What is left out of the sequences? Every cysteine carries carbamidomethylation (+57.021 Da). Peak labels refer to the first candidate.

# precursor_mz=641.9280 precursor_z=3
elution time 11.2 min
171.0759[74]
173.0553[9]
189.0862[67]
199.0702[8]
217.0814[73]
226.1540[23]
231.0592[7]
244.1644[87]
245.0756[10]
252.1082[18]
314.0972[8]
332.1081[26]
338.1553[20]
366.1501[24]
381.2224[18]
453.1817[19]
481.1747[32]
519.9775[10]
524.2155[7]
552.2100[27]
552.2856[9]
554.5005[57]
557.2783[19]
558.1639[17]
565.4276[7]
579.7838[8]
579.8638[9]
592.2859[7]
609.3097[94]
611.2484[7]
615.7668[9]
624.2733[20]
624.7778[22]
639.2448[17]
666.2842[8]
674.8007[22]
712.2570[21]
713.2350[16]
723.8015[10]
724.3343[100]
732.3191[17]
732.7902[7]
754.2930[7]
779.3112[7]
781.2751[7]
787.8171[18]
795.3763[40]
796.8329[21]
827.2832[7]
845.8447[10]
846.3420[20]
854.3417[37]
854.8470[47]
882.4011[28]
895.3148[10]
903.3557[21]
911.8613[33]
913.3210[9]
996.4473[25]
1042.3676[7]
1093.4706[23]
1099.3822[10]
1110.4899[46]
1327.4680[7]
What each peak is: y2 (244.1644), y3 (381.2224), y5 (552.2856), y6 (609.3097), y7 (724.3343), y8 (795.3763), y9 (882.4011), y10 (996.4473), y11 (1110.4899), y12(2+) (624.2733), y13(2+) (674.8007), y14(2+) (732.3191), y15(2+) (796.8329), y16(2+) (854.3417), y17(2+) (911.8613), b2 (217.0814), b3 (332.1081), b9 (1042.3676), y2-H2O (226.1540), y6-NH3 (592.2859), y11-NH3 (1093.4706), y12-NH3(2+) (615.7668), y13-NH3(2+) (666.2842), y14-NH3(2+) (723.8015), y16-NH3(2+) (845.8447), y17-NH3(2+) (903.3557), b2-H2O (199.0702), b3-H2O (314.0972), b5-H2O (558.1639), a2 (189.0862), int(DG) (173.0553), int(DD) (231.0592), int(DE) (245.0756), int(HN) (252.1082), int(HNN) (366.1501), int(HNNS) (453.1817), y12(2+) 13C (624.7778), y16-NH3(2+) 13C (846.3420), y16(2+) 13C (854.8470)
Matches: {"TDDEDTHNNSADGGNHPK": "almost certain"}
Molecular formula: C74H110N26O35; Precursor mass error: -0.3 ppm; Share of listed intensity explained: 72%; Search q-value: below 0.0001; Stretches of unproven order: G14-N15, P17-K18

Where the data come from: Material from Mytilus edulis was analysed. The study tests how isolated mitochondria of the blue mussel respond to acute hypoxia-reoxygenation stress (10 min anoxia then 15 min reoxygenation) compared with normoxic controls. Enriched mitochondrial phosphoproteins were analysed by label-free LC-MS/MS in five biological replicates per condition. The digest was prepared with trypsin. The mass spectrometer was Q Exactive.